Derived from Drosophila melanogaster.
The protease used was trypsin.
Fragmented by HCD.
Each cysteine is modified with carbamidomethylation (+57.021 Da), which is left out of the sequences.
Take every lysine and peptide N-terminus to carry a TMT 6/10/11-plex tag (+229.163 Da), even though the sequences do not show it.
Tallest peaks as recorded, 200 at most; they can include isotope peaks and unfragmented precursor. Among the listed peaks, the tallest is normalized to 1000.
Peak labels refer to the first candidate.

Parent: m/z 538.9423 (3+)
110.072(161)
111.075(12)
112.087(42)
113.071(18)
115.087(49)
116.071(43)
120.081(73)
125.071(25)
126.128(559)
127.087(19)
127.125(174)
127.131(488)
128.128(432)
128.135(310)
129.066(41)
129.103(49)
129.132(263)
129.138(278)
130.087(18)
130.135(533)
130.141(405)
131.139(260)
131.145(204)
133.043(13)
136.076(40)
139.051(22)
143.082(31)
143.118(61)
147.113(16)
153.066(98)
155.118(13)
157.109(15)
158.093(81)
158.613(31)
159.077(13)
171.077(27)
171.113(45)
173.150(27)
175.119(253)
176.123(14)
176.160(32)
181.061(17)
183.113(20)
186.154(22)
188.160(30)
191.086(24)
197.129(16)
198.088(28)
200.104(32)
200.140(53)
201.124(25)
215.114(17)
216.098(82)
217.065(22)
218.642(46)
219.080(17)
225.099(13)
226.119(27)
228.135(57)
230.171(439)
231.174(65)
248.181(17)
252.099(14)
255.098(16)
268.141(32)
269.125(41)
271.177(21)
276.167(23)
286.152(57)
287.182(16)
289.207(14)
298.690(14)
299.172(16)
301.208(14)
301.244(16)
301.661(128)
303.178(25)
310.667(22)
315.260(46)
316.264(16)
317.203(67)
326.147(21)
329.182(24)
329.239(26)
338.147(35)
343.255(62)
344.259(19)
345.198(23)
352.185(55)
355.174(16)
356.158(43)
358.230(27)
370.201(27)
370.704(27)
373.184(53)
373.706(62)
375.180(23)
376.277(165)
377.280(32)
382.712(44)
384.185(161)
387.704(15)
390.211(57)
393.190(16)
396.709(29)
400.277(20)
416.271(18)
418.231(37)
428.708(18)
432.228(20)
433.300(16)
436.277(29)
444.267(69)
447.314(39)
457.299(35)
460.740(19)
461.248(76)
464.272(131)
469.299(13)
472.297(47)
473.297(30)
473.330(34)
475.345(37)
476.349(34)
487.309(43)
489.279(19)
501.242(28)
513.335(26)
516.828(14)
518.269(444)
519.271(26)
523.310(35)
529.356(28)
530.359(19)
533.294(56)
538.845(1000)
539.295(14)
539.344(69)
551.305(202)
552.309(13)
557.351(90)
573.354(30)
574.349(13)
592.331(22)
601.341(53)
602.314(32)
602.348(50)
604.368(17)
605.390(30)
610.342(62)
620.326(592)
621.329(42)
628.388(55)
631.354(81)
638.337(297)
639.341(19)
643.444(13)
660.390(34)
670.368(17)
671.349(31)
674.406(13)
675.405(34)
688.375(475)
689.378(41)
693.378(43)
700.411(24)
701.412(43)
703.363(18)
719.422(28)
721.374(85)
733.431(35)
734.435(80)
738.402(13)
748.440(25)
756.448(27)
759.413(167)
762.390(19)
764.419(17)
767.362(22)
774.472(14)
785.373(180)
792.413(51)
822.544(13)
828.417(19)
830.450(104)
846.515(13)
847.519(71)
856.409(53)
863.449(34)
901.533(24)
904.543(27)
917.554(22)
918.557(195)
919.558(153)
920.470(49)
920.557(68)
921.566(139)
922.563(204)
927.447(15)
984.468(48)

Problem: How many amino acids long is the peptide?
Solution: It contains 14 residues.

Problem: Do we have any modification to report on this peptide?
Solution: Yes, the peptide has oxidation on M5.

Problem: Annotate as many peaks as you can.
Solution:
112.087	Imm-R-NH3
115.087	int(AA-CO)
120.081	Imm-F
126.128	reporter
127.125	reporter
127.131	reporter
128.128	reporter
128.135	reporter
129.066	int(AG)
129.132	reporter
129.138	reporter
130.135	reporter
130.141	reporter
131.139	reporter
131.145	reporter
143.082	int(AA)
143.118	int(GL-CO)
157.109	y1-H2O
158.093	y1-NH3
159.077	int(AS)
171.113	int(GL)
175.119	y1
176.123	y1 isotope
191.086	int(M(ox)A-CO)
198.088	int(SQ-H2O)
200.104	int(AAG)
216.098	int(SQ)
219.080	int(M(ox)A)
228.135	int(GLG)
230.171	cleaved tag
231.174	cleaved tag isotope
286.152	y2-NH3
289.207	a1
299.172	int(AGLG)
303.178	y2
317.203	b1
329.182	int(LGAS)
373.184	y3-NH3
390.211	y3
436.277	a2
461.248	y4
464.272	b2
501.242	y5-NH3
518.269	y5
519.271	y5 isotope
523.310	a3
533.294	b3-H2O
551.305	b3
552.309	b3 isotope
610.342	a4
620.326	b4-H2O
621.329	b4-H2O isotope
631.354	y6
638.337	b4
639.341	b4 isotope
670.368	y7-H2O
671.349	y7-NH3
688.375	y7
689.378	y7 isotope
721.374	b5-CH4SO
759.413	y8
767.362	b5-H2O
785.373	b5
792.413	b6-CH4SO
828.417	a6
830.450	y9
856.409	b6
863.449	b7-CH4SO
920.470	b8-CH4SO
927.447	b7
984.468	b8

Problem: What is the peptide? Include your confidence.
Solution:
- SFSSM(ox)AAGLGASQR (confidence 99%)

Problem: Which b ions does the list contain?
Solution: b1, b2, b3, b4, b5, b6, b7 and b8.

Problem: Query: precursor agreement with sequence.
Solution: Error +1.0 ppm vs. calculated m/z 538.9418.

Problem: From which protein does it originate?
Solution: Ubiquitin carboxyl-terminal hydrolase 30 homolog (Usp30, Q9W462), residues 176 to 189.

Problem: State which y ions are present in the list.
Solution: y1, y2, y3, y4, y5, y6, y7, y8 and y9.